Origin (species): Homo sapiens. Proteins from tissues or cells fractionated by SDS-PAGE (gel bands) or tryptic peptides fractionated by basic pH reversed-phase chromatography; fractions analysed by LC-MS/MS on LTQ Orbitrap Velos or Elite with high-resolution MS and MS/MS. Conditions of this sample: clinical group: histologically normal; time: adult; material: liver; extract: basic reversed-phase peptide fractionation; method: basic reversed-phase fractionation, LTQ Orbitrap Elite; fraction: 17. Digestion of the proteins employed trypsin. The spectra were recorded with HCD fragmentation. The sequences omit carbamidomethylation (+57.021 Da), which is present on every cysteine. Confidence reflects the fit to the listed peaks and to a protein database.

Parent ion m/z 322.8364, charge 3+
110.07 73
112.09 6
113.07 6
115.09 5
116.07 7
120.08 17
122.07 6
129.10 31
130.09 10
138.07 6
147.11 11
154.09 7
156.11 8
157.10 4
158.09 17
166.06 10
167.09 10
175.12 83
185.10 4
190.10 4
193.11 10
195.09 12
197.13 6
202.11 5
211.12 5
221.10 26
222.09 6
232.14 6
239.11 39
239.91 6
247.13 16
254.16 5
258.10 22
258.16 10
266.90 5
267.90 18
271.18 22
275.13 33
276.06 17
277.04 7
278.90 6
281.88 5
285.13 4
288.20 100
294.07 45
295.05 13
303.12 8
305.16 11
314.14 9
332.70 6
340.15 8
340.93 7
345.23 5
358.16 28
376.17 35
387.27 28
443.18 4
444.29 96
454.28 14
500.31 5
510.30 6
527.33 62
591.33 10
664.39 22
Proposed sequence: THHM[Oxidation]GVIR
Assignment confidence: 99%
Formula: C40H67N15O11S
Precursor mass error: +0.9 ppm
Intensity explained: 65%
From protein: Iron-sulfur cluster assembly factor IBA57, mitochondrial (IBA57, Q5T440)
Location: 269-276
Taxon: Homo sapiens
Residues whose order the peaks leave open: T1-H2
Interpreted peaks:
110.07 73 imm(H)
112.09 6 imm(R-NH3)
113.07 6 unknown
115.09 5 unknown
116.07 7 unknown
120.08 17 unknown
122.07 6 unknown
129.10 31 int GV-CO
130.09 10 unknown
138.07 6 unknown
147.11 11 unknown
154.09 7 unknown
156.11 8 unknown
157.10 4 int GV
158.09 17 y1-NH3+
166.06 10 unknown
167.09 10 unknown
175.12 83 y1+
185.10 4 unknown
190.10 4 unknown
193.11 10 unknown
195.09 12 unknown
197.13 6 unknown
202.11 5 unknown
211.12 5 a2+
221.10 26 b2-H2O+
222.09 6 unknown
232.14 6 unknown
239.11 39 b2+
239.91 6 unknown
247.13 16 int HH-CO
254.16 5 unknown
258.10 22 unknown
258.16 10 unknown
266.90 5 unknown
267.90 18 unknown
271.18 22 y2-NH3+
275.13 33 int HH
276.06 17 unknown
277.04 7 unknown
278.90 6 unknown
281.88 5 unknown
285.13 4 unknown
288.20 100 y2+
294.07 45 unknown
295.05 13 unknown
303.12 8 unknown
305.16 11 unknown
314.14 9 unknown
332.70 6 unknown
340.15 8 b6++
340.93 7 unknown
345.23 5 unknown
358.16 28 b3-H2O+
376.17 35 b3+
387.27 28 y3+
443.18 4 unknown
444.29 96 y4+
454.28 14 unknown
500.31 5 unknown
510.30 6 unknown
527.33 62 y5-CH4SO+
591.33 10 y5+
664.39 22 y6-CH4SO+